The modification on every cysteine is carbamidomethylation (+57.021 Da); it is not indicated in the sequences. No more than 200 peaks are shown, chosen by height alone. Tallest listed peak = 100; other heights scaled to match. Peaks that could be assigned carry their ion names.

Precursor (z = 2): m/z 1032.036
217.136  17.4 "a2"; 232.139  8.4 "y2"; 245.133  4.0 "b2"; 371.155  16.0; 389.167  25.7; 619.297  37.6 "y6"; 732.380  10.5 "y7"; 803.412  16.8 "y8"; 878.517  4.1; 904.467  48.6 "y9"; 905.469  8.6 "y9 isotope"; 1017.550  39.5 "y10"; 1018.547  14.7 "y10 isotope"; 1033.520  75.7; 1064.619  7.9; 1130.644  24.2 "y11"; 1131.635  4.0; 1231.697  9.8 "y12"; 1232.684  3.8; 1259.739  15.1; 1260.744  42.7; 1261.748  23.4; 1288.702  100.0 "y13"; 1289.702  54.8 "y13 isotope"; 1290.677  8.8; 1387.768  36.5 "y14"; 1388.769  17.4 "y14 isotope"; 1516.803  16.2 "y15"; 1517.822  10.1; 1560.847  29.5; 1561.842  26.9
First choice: MISSQEVGTLITALGCGIGR
Confidence: 99%
Not ruled out: none
Mods: only the fixed ones | Explained intensity: 61% | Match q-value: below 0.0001 | Measured neutral mass: 2062.057 Da | Order not fixed by the main ion series: M1-I2, S3-Q5, G15-I18, G19-R20

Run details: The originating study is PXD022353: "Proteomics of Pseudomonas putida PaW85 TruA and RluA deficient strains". The sample analysed here came from Pseudomonas putida KT2440. Sample conditions: strain: PaW85 (KT2440 isogenic); material: whole cells; genotype: rluA deletion; medium: M9 glucose + casamino acids; time: mid-log phase. Protein digestion was performed with trypsin. The spectra were recorded on LTQ Orbitrap XL.